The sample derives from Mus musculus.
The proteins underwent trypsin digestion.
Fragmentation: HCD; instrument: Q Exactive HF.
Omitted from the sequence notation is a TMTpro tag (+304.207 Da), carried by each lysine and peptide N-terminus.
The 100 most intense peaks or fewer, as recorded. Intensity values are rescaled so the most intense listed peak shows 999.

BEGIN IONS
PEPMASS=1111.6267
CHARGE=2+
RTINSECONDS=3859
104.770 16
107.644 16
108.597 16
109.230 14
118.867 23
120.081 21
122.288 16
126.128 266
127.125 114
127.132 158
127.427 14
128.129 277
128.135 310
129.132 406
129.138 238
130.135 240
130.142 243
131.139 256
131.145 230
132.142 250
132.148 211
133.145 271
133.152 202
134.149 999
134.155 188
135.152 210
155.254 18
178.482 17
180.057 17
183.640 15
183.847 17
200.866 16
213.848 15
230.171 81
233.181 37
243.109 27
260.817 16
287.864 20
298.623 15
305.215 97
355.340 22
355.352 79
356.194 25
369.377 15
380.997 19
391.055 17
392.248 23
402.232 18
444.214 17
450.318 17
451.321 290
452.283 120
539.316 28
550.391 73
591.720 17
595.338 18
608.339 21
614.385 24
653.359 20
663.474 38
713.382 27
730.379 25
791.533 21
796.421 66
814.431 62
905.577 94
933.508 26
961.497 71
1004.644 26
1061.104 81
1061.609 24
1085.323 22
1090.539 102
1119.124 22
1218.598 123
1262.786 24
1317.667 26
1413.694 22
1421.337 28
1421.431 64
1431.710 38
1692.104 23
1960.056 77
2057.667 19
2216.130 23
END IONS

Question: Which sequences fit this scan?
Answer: FSSSTFEQVNQLVK, probability 99%

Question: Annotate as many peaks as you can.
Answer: reporter at 134.149; reporter at 129.132; reporter at 128.135; y1+ at 451.321; reporter at 128.129; reporter at 133.145; reporter at 126.128; reporter at 131.139; reporter at 132.142; reporter at 130.142; reporter at 130.135; reporter at 129.138; reporter at 131.145; reporter at 132.148; reporter at 135.152; reporter at 133.152; reporter at 134.155; reporter at 127.132; b8+ at 1218.598; b1+ at 452.283; reporter at 127.125; b7+ at 1090.539; tag ion at 305.215; y5+ at 905.577; y2+ at 550.391; b6+ at 961.497; b5-H2O+ at 796.421; b5+ at 814.431; y3+ at 663.474; b10+ at 1431.710; b2+ at 539.316; int. NQ at 243.109; b4+ at 713.382; b9+ at 1317.667; a6+ at 933.508; y6+ at 1004.644; int. NQL at 356.194; b10-H2O+ at 1413.694; y4+ at 791.533; imm(F) at 120.081; b3-H2O+ at 608.339